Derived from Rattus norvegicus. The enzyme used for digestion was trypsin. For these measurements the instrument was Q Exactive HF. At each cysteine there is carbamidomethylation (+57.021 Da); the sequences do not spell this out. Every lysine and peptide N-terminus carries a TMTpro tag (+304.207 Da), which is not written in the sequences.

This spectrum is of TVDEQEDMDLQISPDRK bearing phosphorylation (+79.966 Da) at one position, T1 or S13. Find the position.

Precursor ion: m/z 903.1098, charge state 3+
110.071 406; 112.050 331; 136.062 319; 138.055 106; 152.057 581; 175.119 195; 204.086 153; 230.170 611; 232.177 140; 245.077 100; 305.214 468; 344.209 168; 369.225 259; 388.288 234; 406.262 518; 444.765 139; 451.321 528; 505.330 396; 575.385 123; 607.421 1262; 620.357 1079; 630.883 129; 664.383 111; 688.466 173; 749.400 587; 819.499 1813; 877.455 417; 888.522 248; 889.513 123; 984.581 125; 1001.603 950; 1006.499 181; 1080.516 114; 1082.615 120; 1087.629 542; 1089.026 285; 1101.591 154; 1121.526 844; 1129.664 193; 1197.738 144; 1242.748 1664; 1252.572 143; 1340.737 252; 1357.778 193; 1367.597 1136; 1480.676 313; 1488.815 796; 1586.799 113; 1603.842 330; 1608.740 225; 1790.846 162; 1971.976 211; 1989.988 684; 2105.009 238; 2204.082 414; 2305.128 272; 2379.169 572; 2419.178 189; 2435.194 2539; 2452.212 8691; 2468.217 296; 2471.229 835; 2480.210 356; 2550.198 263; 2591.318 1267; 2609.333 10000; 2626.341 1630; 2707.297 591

Modification site S13, peptide TVDEQEDMDLQIS[+79.9663]PDRK. What is seen for b3 at 620.357, b7 at 1121.526 and b9 at 1367.597 fits S13 and does not fit T1.

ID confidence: secure
Assignments: intact tag at 305.214, b1 at 406.262, y5-H3PO4++ at 444.765, y1 at 451.321, b2 at 505.330, y2 at 607.421, b3 at 620.357, b4 at 749.400, y4 at 819.499, b5 at 877.455, y5-H3PO4 at 888.522, y6-H3PO4 at 1001.603, b6 at 1006.499, b7 at 1121.526, y7-H3PO4 at 1129.664, y8-H3PO4 at 1242.748, b8 at 1252.572, y9-H3PO4 at 1357.778, b9 at 1367.597, b10 at 1480.676, y10-H3PO4 at 1488.815, y10 at 1586.799, y11-H3PO4 at 1603.842, b11 at 1608.740, b13-H3PO4 at 1790.846, y14-H3PO4 at 1989.988, y15-H3PO4 at 2105.009, y16-H3PO4 at 2204.082, precursor at 2707.297